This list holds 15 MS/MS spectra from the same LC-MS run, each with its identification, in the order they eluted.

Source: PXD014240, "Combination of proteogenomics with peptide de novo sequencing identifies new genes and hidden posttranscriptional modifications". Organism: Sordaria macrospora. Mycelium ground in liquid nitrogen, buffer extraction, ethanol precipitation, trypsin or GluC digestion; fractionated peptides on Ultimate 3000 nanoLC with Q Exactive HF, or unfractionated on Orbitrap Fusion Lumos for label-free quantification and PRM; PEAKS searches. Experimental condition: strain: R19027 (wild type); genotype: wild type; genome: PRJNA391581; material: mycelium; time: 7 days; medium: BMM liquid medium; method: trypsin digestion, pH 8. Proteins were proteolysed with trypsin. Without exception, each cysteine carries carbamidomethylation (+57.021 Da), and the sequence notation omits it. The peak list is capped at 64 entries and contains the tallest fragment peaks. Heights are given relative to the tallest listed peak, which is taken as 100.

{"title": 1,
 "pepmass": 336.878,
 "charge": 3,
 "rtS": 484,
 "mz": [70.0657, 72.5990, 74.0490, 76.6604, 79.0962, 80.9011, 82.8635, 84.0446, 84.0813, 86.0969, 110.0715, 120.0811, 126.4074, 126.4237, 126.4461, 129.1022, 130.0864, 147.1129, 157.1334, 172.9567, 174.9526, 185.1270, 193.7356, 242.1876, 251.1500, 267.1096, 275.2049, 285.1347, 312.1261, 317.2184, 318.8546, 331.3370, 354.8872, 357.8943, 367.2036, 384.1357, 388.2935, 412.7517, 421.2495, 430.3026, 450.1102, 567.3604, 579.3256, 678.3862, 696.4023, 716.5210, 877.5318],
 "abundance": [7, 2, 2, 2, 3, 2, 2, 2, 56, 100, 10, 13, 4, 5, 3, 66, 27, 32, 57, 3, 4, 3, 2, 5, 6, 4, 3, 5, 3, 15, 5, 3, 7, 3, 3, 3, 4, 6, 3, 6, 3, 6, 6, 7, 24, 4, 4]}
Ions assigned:
y1 +K 147.11
y3 +GI 317.22
y4 +L 430.30
y5 +H 567.36
y6 +E 696.40
y7++ +K 412.75
b2 +AI 185.13
b5 +KEH 579.33
y1-H2O 129.10
y1-NH3 130.09
y2-H2O 242.19
y6-H2O 678.39
a2 157.13
internal-HL 251.15
internal-EH 267.11
imm E-H2O 84.04
imm K-NH3 84.08
imm L/I 86.10
imm H 110.07
Match: AIKEHLGIK
Probability: 0.99
Modifications: none; Calculated mass: 1007.6128 Da; Protein match: Uncharacterized protein (SMACR_03237, A0A8S8ZZ89); Species: Sordaria macrospora

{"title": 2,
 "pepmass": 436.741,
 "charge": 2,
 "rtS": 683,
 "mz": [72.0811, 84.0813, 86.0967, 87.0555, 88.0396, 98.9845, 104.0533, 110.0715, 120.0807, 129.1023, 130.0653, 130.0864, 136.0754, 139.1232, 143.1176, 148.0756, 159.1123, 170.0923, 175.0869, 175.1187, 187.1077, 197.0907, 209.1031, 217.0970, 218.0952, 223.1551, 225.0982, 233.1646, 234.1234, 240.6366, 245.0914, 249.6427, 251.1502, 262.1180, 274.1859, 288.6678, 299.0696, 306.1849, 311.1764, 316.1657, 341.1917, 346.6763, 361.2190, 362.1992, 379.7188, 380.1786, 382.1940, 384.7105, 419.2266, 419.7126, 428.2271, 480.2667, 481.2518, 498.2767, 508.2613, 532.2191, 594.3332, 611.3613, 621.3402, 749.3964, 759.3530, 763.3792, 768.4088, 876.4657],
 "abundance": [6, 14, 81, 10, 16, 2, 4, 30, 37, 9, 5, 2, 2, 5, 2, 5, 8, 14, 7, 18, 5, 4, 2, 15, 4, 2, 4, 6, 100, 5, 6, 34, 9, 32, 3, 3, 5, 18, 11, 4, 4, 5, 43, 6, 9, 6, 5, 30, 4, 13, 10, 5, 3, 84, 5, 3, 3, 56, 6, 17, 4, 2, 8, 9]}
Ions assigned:
y1 +R 175.12
y2 +V 274.19
y3 +S 361.22
y4 +H 498.28
y4++ 249.64
y5 +L 611.36
y5++ 306.18
y6++ +F 379.72
b2 +NF 262.12
y4-H2O 480.27
y4-NH3 481.25
y4-H2O++ 240.64
y5-NH3 594.33
b2-NH3 245.09
a1 87.06
a2 234.12
precursor-NH3++ 428.23
internal-SV-CO 159.11
internal-SV 187.11
internal-LH-CO 223.16
internal-HS 225.10
internal-LH 251.15
imm V 72.08
imm L/I 86.10
imm H 110.07
imm F 120.08
Match: NFLHSVR
Probability: 0.99
Modifications: none; Calculated mass: 871.4664 Da; Protein match: fumarate hydratase (SMACR_05224, A0A8S8ZTA8); Species: Sordaria macrospora

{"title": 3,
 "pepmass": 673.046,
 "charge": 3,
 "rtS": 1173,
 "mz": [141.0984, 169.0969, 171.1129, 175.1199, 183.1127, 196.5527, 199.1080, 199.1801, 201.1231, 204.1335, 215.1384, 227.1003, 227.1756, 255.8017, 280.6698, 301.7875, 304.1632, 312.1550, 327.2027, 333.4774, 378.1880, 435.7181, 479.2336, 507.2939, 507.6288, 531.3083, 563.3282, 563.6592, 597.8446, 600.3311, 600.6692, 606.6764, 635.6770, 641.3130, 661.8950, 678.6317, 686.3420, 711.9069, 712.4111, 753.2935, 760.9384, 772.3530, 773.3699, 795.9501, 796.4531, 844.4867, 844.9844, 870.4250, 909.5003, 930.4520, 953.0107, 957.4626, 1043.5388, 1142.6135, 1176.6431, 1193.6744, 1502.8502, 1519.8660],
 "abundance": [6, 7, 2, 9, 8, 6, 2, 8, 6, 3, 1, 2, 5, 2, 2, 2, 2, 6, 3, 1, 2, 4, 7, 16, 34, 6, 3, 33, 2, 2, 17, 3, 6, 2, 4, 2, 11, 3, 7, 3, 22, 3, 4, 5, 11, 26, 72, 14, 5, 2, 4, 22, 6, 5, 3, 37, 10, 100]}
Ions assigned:
y1 +R 175.12
y11 1193.67
y13++ +TK 711.91
y14 +P 1519.87
y15++ +A 795.95
y16++ +P 844.49
y16+++ 563.33
b2 +LS 201.12
y11-NH3 1176.64
y14-NH3 1502.85
b2-H2O 183.11
b3-H2O 312.16
internal-PTK 327.20
Match: LSEPAPTKPTQSRPAPAIR
Probability: 0.90
Modifications: none; Calculated mass: 2016.1116 Da; Protein match: WD40 repeat-like protein (SMACR_05993, A0A8S8ZQU4); Species: Sordaria macrospora

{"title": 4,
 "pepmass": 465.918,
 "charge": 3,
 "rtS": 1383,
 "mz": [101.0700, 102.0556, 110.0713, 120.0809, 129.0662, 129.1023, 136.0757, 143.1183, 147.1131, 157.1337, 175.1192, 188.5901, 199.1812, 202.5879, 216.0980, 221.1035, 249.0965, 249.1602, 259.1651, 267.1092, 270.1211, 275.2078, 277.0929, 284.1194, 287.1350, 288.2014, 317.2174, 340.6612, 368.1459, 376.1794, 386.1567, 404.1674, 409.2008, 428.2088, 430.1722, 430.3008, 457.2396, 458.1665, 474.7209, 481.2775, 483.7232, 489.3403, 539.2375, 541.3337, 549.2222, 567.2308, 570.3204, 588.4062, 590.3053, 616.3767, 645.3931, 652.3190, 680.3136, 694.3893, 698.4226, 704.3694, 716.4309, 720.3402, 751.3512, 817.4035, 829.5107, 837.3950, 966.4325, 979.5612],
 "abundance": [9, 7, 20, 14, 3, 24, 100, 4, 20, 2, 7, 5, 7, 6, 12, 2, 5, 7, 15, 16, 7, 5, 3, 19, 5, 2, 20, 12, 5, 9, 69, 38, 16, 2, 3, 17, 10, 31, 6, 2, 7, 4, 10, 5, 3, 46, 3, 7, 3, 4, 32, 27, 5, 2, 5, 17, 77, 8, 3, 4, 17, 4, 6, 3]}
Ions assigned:
y1 +K 147.11
y3 +GI 317.22
y4 +I 430.30
y6 +SQ 645.39
y7 +A 716.43
y8 +L 829.51
b2 +HE 267.11
b3 +H 404.17
b3++ 202.59
b4 +Y 567.23
b4++ 284.12
b5 +L 680.31
b5++ 340.66
b6 +A 751.35
b6++ 376.18
b8 +SQ 966.43
b8++ 483.72
y1-H2O 129.10
y5-NH3 541.33
y7-H2O 698.42
b2-H2O 249.10
b3-H2O 386.16
b4-H2O 549.22
b8-H2O++ 474.72
a4 539.24
a5 652.32
internal-SQ 216.10
internal-ASQ 287.14
internal-EHY 430.17
imm Q 101.07
imm E 102.06
imm H 110.07
imm Y 136.08
Match: HEHYLASQIGIK
Probability: 0.99
Modifications: none; Calculated mass: 1394.7306 Da; Protein match: Sterol 24-C-methyltransferase (SMACR_01214, A0A8S8ZPV5); Species: Sordaria macrospora

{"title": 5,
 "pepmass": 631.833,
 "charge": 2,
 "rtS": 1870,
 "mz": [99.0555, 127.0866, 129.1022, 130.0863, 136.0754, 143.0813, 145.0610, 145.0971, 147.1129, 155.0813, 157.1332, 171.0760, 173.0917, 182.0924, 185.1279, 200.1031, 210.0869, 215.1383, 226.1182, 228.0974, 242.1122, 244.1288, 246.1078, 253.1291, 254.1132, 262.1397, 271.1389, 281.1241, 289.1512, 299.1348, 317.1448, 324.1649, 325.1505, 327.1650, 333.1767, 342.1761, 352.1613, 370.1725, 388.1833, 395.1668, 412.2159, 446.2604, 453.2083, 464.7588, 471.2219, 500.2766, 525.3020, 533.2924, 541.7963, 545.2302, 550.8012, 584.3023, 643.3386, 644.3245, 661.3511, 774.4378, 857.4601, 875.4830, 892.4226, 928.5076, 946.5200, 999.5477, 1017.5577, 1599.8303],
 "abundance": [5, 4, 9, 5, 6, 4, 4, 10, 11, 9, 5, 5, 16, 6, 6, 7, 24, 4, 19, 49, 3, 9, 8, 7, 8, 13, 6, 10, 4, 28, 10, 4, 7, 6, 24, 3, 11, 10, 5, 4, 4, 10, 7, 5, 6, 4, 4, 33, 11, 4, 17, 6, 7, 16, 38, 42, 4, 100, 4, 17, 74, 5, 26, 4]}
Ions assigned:
y1 +K 147.11
y2 +D 262.14
y3 +A 333.18
y4 +I 446.26
y5 +S 533.29
y6 +Q 661.35
y7 +I 774.44
y8 +T 875.48
y9 +A 946.52
y10 +A 1017.56
b2 +GS 145.06
b3 +T 246.11
b4 +A 317.14
b5 +A 388.18
y1-H2O 129.10
y1-NH3 130.09
y2-H2O 244.13
y6-H2O 643.34
y6-NH3 644.32
y9-H2O 928.51
y9-H2O++ 464.76
y10-H2O 999.55
y10-H2O++ 500.28
y11-H2O++ 550.80
b3-H2O 228.10
b4-H2O 299.13
b5-H2O 370.17
b6-H2O 471.22
b7-H2O 584.30
a4 289.15
internal-AA 143.08
internal-TA-CO 145.10
internal-TA-H2O 155.08
internal-IA-CO 157.13
internal-TA 173.09
internal-IA 185.13
internal-TI 215.14
Match: GSTAATIQSIADK
Probability: 0.99
Modifications: none; Calculated mass: 1261.6514 Da; Protein match: SMP domain-containing protein (SMACR_03184, A0A8S9A5M4); Species: Sordaria macrospora

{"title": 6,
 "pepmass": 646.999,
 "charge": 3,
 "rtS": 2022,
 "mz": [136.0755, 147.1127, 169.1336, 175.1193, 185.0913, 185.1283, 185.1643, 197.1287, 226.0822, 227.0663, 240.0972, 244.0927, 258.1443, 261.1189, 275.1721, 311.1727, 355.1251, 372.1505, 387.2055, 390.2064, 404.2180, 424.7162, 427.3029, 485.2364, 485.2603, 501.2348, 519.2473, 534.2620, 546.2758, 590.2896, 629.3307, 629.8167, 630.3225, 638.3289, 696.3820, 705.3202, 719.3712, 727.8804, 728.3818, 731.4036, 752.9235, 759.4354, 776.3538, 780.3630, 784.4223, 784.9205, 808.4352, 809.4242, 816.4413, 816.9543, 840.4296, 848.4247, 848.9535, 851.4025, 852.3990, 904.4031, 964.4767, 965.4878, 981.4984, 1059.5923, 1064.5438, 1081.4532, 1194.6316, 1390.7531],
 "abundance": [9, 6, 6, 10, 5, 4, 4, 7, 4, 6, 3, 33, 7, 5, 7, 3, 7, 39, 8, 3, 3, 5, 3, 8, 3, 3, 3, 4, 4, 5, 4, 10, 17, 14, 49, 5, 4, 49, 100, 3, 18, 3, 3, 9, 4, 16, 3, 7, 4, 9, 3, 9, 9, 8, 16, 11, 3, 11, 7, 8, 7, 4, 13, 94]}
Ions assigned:
y1 +R 175.12
y12++ 629.82
y14++ +PV 727.88
y15++ +L 784.42
b2 +DQ 244.09
b3 +Q 372.15
b4 +L 485.24
y12-CH4SO 1194.63
y14-CH4SO 1390.75
y14-NH3++ 719.37
b2-H2O 226.08
b2-NH3 227.07
b3-NH3 355.13
b8-NH3 848.42
b10-NH3++ 546.28
b12-NH3++ 630.32
Match: DQQLPVPSSRPAGAM[+15.9949]VNR
Probability: 0.90
Modifications: oxidation on M15; Calculated mass: 1937.9741 Da; Protein match: Ureidoglycolate hydrolase (SMACR_06275, A0A8S8ZWN3); Species: Sordaria macrospora
Probably mixed in: AETYGTDPSIGAADAESQR [z=3] - y3 390.21, y5 590.29, y6 705.32, y7 776.35

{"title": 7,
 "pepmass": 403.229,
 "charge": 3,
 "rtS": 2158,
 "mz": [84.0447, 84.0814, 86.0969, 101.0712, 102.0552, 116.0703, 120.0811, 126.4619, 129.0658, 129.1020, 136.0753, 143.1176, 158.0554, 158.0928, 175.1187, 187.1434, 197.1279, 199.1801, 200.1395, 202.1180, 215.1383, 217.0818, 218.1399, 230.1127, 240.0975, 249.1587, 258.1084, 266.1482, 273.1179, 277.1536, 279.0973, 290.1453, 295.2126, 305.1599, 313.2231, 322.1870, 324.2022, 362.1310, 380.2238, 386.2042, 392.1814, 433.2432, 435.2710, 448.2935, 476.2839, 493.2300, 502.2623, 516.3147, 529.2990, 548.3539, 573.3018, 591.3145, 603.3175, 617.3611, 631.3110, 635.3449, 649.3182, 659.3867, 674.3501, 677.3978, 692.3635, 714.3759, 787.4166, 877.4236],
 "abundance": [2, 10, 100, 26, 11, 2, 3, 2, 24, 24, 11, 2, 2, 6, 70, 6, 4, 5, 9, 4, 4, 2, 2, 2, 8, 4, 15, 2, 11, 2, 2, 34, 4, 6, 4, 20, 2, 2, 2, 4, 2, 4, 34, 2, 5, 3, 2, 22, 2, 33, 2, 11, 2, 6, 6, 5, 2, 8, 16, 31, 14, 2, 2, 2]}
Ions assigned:
y1 +R 175.12
y2 +D 290.15
y3++ +I 202.12
y4 +L 516.31
y5 +T 617.36
b2 +AK 200.14
b3 +L 313.22
b4 +Y 476.28
b5 +D 591.31
b6 +T 692.36
y1-NH3 158.09
y2-NH3 273.12
y3-NH3 386.20
y6-H2O 714.38
b3-H2O 295.21
b5-H2O 573.30
b6-H2O 674.35
a4 448.29
internal-TL-CO 187.14
internal-TL-H2O 197.13
internal-TL 215.14
internal-DT 217.08
internal-LY-CO 249.16
internal-LY 277.15
internal-YD 279.10
internal-LYD 392.18
internal-LYDT 493.23
imm K-NH3 84.08
imm L/I 86.10
imm Y 136.08
Match: AKLYDTLIDR
Probability: 0.99
Modifications: none; Calculated mass: 1206.6608 Da; Protein match: HECT-type E3 ubiquitin transferase (SMACR_06263, A0A8S8ZDN5); Species: Sordaria macrospora
Probably mixed in: GAEIIFR [z=2] - b2 129.07, b3 258.11, y2 322.19, y3 435.27, y4 548.35, y5 677.40

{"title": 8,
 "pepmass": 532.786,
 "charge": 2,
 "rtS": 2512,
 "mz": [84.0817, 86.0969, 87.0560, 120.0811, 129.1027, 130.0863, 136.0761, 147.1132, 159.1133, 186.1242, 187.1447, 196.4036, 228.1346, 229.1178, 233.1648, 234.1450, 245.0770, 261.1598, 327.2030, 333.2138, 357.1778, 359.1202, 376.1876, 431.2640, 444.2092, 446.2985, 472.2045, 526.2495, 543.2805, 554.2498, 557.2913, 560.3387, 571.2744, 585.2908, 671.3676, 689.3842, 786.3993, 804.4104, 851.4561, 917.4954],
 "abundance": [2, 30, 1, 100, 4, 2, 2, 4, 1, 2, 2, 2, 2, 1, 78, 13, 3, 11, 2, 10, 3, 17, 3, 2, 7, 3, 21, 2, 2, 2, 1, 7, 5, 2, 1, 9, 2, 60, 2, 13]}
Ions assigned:
y1 +K 147.11
y2 +S 234.15
y3 +V 333.21
y4 +L 446.30
y5 +N 560.34
y6 +E 689.38
y7 +D 804.41
y8 +L 917.50
b2 +FL 261.16
b3 +D 376.19
y1-H2O 129.10
y1-NH3 130.09
y6-H2O 671.37
y7-H2O 786.40
a2 233.16
internal-NL 228.13
internal-LD 229.12
internal-DE 245.08
internal-NLV 327.20
internal-ENL 357.18
internal-DEN 359.12
internal-LDEN 472.20
imm K-NH3 84.08
imm L/I 86.10
imm N 87.06
imm F 120.08
Match: FLDENLVSK
Probability: 0.99
Modifications: none; Calculated mass: 1063.5550 Da; Protein match: Biotin carboxylase (SMACR_09567, A0A8S8ZG96); Species: Sordaria macrospora

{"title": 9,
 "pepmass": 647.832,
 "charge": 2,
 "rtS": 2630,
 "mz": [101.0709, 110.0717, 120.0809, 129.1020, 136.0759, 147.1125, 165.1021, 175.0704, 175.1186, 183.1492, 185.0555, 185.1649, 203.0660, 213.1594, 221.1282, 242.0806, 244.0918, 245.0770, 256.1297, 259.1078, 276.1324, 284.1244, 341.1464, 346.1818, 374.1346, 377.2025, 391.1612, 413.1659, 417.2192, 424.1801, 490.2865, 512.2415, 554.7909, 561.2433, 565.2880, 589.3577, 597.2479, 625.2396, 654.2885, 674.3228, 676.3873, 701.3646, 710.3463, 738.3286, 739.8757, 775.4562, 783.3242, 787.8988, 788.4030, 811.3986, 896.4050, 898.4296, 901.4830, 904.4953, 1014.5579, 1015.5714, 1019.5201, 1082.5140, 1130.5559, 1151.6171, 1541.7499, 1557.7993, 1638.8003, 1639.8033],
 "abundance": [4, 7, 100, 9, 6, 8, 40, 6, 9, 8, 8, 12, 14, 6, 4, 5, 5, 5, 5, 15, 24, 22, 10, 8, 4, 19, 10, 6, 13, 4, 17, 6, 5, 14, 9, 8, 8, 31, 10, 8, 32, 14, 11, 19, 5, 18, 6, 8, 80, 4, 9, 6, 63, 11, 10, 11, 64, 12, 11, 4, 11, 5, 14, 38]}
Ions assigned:
y1 +K 147.11
y3 +TE 377.20
y4 +L 490.29
y5 +V 589.36
y6 +S 676.39
y7 +V 775.46
y8 +E 904.50
b2 +FQ 276.13
b3 +D 391.16
y1-H2O 129.10
y10-H2O++ 565.29
b2-NH3 259.11
b3-NH3 374.13
imm Q 101.07
imm F 120.08
Match: FQDEVSVLTEK
Probability: 0.99
Modifications: none; Calculated mass: 1293.6452 Da; Protein match: Clp ATPase C-terminal domain-containing protein (SMACR_05731, A0A8S8ZH05); Species: Sordaria macrospora
Probably mixed in: DSVPGADM[+15.9949]HILSGNLAGNR [z=3] - y1 175.12, b2 203.07, y3 346.18, y4 417.22, y7 701.36, y8 788.40, y9 901.48, y15 1541.75, y16 1638.80

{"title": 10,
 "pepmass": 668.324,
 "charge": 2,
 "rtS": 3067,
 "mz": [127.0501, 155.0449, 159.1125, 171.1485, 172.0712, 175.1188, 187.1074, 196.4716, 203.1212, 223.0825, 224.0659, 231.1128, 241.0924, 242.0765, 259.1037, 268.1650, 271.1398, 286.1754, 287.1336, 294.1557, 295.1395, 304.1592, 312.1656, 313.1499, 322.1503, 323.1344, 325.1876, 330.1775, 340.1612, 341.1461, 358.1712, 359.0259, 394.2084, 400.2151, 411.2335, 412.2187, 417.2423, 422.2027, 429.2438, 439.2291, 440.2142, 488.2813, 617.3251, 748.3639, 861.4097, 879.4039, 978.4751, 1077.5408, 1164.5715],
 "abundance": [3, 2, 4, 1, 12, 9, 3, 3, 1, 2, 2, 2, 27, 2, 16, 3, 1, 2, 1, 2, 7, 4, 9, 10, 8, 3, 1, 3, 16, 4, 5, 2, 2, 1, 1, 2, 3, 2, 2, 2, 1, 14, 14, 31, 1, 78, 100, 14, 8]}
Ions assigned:
y1 +R 175.12
y2 +E 304.16
y3 +L 417.24
y4 +A 488.28
y5 +E 617.33
y6 +M 748.36
y7 +M 879.40
y8 +V 978.48
y9 +V 1077.54
y10 +S 1164.57
b2 +GN 172.07
b3 +S 259.10
b4 +V 358.17
y2-NH3 287.13
y3-NH3 400.22
b2-NH3 155.04
b3-H2O 241.09
b3-NH3 242.08
b4-H2O 340.16
b4-NH3 341.15
b5-H2O 439.23
a4 330.18
internal-SV-CO 159.11
internal-SV 187.11
internal-SVV-H2O 268.17
internal-SVV 286.18
Match: GNSVVMMEALER
Probability: 0.99
Modifications: none; Calculated mass: 1334.6323 Da; Protein match: Small nuclear ribonucleoprotein G (SMACR_00278, A0A8S9A4H5); Species: Sordaria macrospora

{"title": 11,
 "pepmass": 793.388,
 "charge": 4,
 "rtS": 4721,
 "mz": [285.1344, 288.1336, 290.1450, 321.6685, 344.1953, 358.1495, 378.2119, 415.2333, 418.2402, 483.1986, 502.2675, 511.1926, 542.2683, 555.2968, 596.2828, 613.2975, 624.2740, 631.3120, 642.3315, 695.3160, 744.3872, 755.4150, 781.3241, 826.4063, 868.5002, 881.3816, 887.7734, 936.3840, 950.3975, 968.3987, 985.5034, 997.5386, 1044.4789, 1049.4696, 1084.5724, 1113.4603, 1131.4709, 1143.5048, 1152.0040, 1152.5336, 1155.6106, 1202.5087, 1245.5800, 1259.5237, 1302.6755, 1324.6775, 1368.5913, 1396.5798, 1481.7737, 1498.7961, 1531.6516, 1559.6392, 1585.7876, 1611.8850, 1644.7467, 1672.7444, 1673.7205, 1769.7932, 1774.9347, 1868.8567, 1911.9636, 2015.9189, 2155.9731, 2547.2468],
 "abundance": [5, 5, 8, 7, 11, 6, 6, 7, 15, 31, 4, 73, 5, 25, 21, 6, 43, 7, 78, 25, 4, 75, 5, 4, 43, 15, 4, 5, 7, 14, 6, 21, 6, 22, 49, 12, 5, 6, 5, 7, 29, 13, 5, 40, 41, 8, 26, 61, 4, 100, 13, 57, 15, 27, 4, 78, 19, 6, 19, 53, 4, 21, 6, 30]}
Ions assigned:
y2 +DR 290.15
y3 +K 418.24
y4 +H 555.30
y5 +S 642.33
y5++ 321.67
y6 +L 755.42
y6++ 378.21
y7 +I 868.50
y8 +E 997.54
y9 +S 1084.57
y10 +A 1155.61
y11 +F 1302.68
y13 +PV 1498.80
y14 +I 1611.89
y15 +Y 1774.93
y23 2547.25
b4 511.19
b5 +I 624.27
b6 +A 695.32
b8 +GE 881.38
b9 +S 968.40
b10 +Y 1131.47
b11 +A 1202.51
b12 +G 1259.52
b13 +H 1396.58
b14 +Y 1559.64
b15 +I 1672.74
b16 +P 1769.79
b17 +V 1868.86
b18 +F 2015.92
b21++ +ASE 1152.00
y13-NH3 1481.77
b9-H2O 950.40
b10-H2O 1113.46
b20-H2O 2155.97
b21-NH3++ 1143.50
a4 483.20
a5 596.28
a13 1368.59
a14 1531.65
a15 1644.75
internal-FH 285.13
internal-PVF 344.20
internal-GHY 358.15
internal-PVFA 415.23
internal-PVFAS 502.27
Match: [-17.0265]-QDFHIAGESYAGHYIPVFASEILSHKDR
Probability: 0.99
Modifications: cyclisation to pyroglutamate on the N-terminus; Calculated mass: 3169.5257 Da; Protein match: Carboxypeptidase (SMACR_01911, A0A8S8ZX07); Species: Sordaria macrospora

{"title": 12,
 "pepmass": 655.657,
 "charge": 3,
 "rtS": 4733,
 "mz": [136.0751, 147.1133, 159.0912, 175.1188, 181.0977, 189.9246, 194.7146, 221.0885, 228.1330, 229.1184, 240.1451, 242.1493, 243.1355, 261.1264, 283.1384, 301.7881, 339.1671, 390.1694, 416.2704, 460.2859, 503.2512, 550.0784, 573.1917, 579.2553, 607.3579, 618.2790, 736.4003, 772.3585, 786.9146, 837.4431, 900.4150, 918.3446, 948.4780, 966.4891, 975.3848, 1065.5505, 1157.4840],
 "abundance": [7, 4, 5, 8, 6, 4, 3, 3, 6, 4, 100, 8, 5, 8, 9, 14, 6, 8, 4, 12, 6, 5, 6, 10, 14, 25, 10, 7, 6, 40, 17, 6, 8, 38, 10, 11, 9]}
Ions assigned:
y1 +R 175.12
y4 +SVV 460.29
y5 +F 607.36
y6 +E 736.40
y7 +T 837.44
y8 +E 966.49
y9 +V 1065.55
b2 +IM[+15.9949] 261.13
b3 +E 390.17
b4 +I 503.25
b5 +D 618.28
b7 +PG 772.36
b8 +Q 900.42
y8-H2O 948.48
internal-QV 228.13
internal-ID 229.12
internal-EI 243.14
internal-PGQ 283.14
Match: IM[+15.9949]EIDPGQVETEFSVVR
Probability: 0.99
Modifications: oxidation on M2; Calculated mass: 1963.9561 Da; Protein match: Oxidoreductase (SMACR_03789, A0A8S9A365); Species: Sordaria macrospora

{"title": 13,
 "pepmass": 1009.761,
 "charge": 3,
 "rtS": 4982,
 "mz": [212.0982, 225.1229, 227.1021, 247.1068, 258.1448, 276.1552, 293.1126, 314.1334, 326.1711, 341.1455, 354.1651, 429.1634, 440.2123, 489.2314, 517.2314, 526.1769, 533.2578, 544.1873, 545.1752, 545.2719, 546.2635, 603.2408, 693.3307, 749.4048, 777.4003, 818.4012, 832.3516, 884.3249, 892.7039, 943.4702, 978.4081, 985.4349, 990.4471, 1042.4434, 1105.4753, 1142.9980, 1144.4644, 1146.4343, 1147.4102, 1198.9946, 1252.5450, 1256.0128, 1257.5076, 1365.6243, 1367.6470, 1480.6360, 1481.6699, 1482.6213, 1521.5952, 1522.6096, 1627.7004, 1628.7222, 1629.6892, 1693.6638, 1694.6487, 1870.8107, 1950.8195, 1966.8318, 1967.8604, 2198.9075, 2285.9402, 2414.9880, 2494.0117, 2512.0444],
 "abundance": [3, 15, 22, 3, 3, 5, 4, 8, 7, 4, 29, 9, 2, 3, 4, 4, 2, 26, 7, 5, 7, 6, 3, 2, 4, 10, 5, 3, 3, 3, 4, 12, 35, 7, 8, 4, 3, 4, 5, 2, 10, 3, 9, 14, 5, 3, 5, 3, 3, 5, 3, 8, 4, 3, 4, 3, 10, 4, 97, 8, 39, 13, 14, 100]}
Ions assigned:
y2 +EK 276.16
y4 +QE 533.26
y6 +RE 818.40
y8 +GD 990.45
y9 +D 1105.48
y10 +F 1252.55
y11 +L 1365.62
y15 1870.81
y16 +P 1967.86
y21++ 1256.01
b2 +[-17.0265]-QL 225.12
b3 +E 354.17
b4 +Y 517.23
y2-H2O 258.14
y16-NH3 1950.82
y20-NH3++ 1198.99
y21-NH3 2494.01
a3 326.17
a4 489.23
internal-PE 227.10
internal-EY 293.11
internal-PES 314.13
internal-PNE 341.15
internal-PESD 429.16
internal-PESDD 544.19
internal-PNEFD 603.24
Match: [-17.0265]-QLEYPESDDPNEFDLFDGDREQEEK
Probability: 0.99
Modifications: cyclisation to pyroglutamate on the N-terminus; Calculated mass: 3026.2577 Da; Protein match: Importin N-terminal domain-containing protein (SMACR_00993, A0A8S8ZHG6); Species: Sordaria macrospora

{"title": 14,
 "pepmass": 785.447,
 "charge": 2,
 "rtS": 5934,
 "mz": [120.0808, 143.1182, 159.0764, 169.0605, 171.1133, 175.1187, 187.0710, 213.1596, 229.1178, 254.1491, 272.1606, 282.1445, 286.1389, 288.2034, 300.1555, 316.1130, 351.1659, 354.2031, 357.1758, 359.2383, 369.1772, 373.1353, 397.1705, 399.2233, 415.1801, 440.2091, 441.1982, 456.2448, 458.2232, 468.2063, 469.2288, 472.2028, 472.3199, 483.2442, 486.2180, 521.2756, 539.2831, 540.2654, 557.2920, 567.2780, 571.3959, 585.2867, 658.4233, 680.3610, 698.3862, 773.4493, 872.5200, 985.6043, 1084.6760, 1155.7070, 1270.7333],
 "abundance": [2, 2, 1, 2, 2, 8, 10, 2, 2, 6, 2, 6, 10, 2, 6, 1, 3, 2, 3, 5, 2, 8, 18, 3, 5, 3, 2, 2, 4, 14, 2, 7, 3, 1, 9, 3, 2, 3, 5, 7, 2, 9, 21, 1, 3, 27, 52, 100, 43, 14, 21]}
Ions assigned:
y1 +R 175.12
y2 +I 288.20
y3 +A 359.24
y4 +L 472.32
y5 +V 571.40
y6 +S 658.42
y7 +D 773.45
y8 +V 872.52
y9 +I 985.60
y10 +V 1084.68
y11 +A 1155.71
y12 +D 1270.73
b2 +EG 187.07
b3 +I 300.16
b4 +D 415.18
b5 +A 486.22
b6 +V 585.29
b2-H2O 169.06
b3-H2O 282.14
b4-H2O 397.17
b5-H2O 468.21
b6-H2O 567.28
b7-H2O 680.36
a2 159.08
a3 272.16
a5 458.22
a6 557.29
internal-GI-CO 143.12
internal-GI 171.11
internal-VI 213.16
internal-ID 229.12
internal-GID 286.14
internal-GIDA 357.18
internal-IDAV 399.22
Match: EGIDAVIVDSVLAIR
Probability: 0.99
Modifications: none; Calculated mass: 1568.8774 Da; Protein match: Glycerophosphodiester phosphodiesterase GDE1 (SMACR_02434, A0A8S8ZNP5); Species: Sordaria macrospora

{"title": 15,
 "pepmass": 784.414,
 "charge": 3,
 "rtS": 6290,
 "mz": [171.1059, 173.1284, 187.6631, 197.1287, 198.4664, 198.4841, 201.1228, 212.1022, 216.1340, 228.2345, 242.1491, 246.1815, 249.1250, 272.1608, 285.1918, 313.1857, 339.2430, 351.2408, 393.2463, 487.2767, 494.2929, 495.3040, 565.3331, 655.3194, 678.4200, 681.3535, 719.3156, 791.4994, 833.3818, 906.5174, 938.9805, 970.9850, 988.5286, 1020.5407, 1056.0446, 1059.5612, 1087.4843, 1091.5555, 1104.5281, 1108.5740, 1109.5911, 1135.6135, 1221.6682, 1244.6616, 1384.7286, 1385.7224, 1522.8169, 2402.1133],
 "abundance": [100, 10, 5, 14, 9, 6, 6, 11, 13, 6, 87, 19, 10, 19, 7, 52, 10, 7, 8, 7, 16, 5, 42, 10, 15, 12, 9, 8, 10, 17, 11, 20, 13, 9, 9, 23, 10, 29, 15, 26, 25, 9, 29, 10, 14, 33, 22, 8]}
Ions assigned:
y2 +VK 246.18
y3 +F 393.25
y3++ 197.13
y4 +T 494.29
y5 +A 565.33
y6 +L 678.42
y7 +L 791.50
y8 +D 906.52
y10 +SD 1108.57
y11 +L 1221.67
y12 +Y 1384.73
b3 +AVA 242.15
b4 +A 313.19
y10-NH3 1091.56
b19-H2O++ 970.99
a4 285.19
internal-LS-CO 173.13
internal-LS 201.12
Match: AVAAVSM[+15.9949]LAHYLSDDLLATFVK
Probability: 0.99
Modifications: oxidation on M7; Calculated mass: 2350.2243 Da; Protein match: TATA-binding protein interacting (TIP20) domain-containing protein (SMACR_07972, A0A8S8ZMD9); Species: Sordaria macrospora